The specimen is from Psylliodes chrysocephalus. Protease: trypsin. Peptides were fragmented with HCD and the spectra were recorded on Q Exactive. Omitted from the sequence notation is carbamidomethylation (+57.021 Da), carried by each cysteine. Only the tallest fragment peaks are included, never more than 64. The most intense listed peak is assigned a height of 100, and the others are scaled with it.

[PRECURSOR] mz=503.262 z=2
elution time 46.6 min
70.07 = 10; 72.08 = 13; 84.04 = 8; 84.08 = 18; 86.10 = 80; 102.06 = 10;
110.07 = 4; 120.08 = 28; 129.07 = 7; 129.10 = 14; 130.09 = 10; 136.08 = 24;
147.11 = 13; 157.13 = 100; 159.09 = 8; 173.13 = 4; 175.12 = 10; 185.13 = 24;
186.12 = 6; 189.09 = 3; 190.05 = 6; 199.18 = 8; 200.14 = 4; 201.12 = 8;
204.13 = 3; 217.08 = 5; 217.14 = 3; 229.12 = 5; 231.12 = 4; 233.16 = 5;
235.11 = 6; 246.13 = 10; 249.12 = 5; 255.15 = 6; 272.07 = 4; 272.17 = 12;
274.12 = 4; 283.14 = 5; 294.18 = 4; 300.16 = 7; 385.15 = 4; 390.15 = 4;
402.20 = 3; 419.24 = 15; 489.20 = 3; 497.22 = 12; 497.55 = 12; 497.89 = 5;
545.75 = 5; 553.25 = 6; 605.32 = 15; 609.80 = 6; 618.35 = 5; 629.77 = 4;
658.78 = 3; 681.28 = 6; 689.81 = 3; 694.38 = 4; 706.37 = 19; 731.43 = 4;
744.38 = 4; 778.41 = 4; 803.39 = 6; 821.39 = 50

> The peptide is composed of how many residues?
8 amino acid residues.

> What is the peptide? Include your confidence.
AIDTWFPR
Reliability: very high, 99%

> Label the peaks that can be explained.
{"a2": 157.13, "imm(L/I)": 86.10, "y6": 821.39, "imm(F)": 120.08, "b2": 185.13, "y5": 706.37, "y4": 605.32, "y3": 419.24, "y2": 272.17, "imm(P)": 70.07, "y1": 175.12, "int(ID-CO)": 201.12, "imm(W)": 159.09, "b3": 300.16, "y2-NH3": 255.15, "y6-H2O": 803.39, "int(DT)": 217.08, "int(ID)": 229.12, "int(DT-CO)": 189.09}

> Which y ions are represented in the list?
y1, y2, y3, y4, y5 and y6.

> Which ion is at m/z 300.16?
Ion b3 is the peak at m/z 300.16: the first 3 residues (AID), charge 1+.

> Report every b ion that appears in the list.
b2 and b3.